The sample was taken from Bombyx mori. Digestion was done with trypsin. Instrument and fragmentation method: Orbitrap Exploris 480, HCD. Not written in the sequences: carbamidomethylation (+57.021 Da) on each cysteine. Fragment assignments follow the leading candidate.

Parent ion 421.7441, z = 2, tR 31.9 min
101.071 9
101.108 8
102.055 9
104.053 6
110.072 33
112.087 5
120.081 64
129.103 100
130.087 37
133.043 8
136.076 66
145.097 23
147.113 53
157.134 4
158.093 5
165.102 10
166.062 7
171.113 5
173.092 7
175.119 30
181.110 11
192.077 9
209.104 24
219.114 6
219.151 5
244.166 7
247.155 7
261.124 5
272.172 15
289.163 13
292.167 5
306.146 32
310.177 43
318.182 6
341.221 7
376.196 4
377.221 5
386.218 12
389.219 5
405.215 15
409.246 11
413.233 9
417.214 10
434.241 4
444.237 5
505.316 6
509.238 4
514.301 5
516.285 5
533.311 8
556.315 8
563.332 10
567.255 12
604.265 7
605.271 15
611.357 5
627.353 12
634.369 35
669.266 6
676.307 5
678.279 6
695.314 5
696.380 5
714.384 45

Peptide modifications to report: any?
No modifications to list.

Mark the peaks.
147.113 y1, 310.177 y2, 409.246 y3, 556.315 y4, 627.353 y5, 714.384 y6, 434.241 b4, 533.311 b5, 696.380 b6, 129.103 y1-H2O, 130.087 y1-NH3, 292.167 y2-H2O, 417.214 b4-NH3, 516.285 b5-NH3, 101.108 a1, 505.316 a5, 413.233 precursor-NH3²⁺, 306.146 int. SAF, 318.182 int. AFV, 405.215 int. SAFV, 120.081 Imm-F, 136.076 Imm-Y

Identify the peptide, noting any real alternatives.
KSAFVYK
Match confidence: 0.99

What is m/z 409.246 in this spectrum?
At m/z 409.246: y3, corresponding to the last 3 residues (VYK), charge 1+.

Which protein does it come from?
Cytosolic beta-glucosidase (A0A8R2GBU8), residues 470 to 476 (not unique: other genes encoding it, 2).